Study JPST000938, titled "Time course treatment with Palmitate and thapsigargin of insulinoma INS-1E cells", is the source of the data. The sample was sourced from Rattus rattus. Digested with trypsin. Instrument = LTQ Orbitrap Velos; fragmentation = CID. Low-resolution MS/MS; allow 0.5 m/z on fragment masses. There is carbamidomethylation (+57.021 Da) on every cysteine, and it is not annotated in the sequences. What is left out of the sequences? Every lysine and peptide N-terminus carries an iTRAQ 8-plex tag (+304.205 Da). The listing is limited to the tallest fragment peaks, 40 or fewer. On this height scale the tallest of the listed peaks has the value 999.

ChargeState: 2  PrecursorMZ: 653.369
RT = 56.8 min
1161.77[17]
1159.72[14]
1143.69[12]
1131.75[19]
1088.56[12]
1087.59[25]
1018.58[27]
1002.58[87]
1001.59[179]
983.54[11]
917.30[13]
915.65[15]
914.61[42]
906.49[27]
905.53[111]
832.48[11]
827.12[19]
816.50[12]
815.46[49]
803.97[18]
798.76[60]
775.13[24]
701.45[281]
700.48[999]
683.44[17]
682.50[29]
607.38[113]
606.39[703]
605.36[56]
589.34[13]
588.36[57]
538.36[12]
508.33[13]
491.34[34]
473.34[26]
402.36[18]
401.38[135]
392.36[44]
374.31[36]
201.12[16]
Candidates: {"SVDPSDLIR": 0.99}
Chemical formula: C49[13C]7H96N15[15N]O19; Backbone bonds with an ion: 5 of 8; Neutral mass: 1304.723 Da
Annotated peaks:
1161.77[17] "?"
1159.72[14] "?"
1143.69[12] "?"
1131.75[19] "?"
1088.56[12] "?"
1087.59[25] "?"
1018.58[27] "b7"
1002.58[87] "b7-NH3 iso1"
1001.59[179] "b7-NH3"
983.54[11] "?"
917.30[13] "?"
915.65[15] "y8 iso1"
914.61[42] "y8"
906.49[27] "b6 iso1"
905.53[111] "b6"
832.48[11] "?"
827.12[19] "?"
816.50[12] "y7 iso1"
815.46[49] "y7"
803.97[18] "?"
798.76[60] "?"
775.13[24] "?"
701.45[281] "y6 iso1"
700.48[999] "y6"
683.44[17] "?"
682.50[29] "y6-H2O"
607.38[113] "b3 iso1"
606.39[703] "b3"
605.36[56] "?"
589.34[13] "b3-H2O iso1"
588.36[57] "b3-H2O"
538.36[12] "?"
508.33[13] "?"
491.34[34] "b2"
473.34[26] "b2-H2O"
402.36[18] "y3 iso1"
401.38[135] "y3"
392.36[44] "b1"
374.31[36] "?"
201.12[16] "?"